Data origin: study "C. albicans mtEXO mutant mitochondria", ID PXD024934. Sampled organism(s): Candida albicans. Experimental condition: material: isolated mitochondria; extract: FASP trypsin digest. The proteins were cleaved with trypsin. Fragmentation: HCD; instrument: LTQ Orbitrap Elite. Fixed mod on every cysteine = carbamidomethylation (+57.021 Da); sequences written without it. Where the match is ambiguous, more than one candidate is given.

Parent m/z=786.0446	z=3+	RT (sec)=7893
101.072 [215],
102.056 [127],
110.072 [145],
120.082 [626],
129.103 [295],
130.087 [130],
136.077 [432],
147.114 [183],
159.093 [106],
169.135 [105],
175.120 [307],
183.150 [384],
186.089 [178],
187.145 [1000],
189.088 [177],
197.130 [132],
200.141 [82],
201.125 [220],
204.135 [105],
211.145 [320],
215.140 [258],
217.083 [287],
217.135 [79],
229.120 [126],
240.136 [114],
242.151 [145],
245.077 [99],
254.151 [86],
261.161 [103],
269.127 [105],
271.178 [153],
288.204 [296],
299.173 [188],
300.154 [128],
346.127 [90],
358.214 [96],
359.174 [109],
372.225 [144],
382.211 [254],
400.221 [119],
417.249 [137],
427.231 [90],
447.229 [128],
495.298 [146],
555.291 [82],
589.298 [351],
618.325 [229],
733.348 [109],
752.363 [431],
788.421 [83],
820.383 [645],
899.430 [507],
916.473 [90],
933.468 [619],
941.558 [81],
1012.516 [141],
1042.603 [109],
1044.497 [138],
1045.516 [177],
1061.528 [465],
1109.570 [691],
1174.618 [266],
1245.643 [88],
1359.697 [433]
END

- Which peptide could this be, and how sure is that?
  1. SEEPFNQSGGTLPLFYGDEIR | 0.99

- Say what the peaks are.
  - y1, 175.12
- y2, 288.20
- y3, 417.25
- y5, 589.30
- y6, 752.36
- y7, 899.43
- y8, 1012.52
- y9, 1109.57
- y9++, 555.29
- b2, 217.08
- b3, 346.13
- y2-NH3, 271.18
- y3-NH3, 400.22
- y19-H2O++, 1061.53
- a2, 189.09
- internal PLF, 358.21
- internal PFN, 359.17
- imm. Q, 101.07
- imm. E, 102.06
- imm. F, 120.08
- imm. Y, 136.08

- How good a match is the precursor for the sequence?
  The theoretical value, m/z 786.0412, yields a relative error of +4.3 ppm.

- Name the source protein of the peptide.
  mitochondrial processing peptidase (MAS1, A0A1D8PCY8), residues 239 to 259.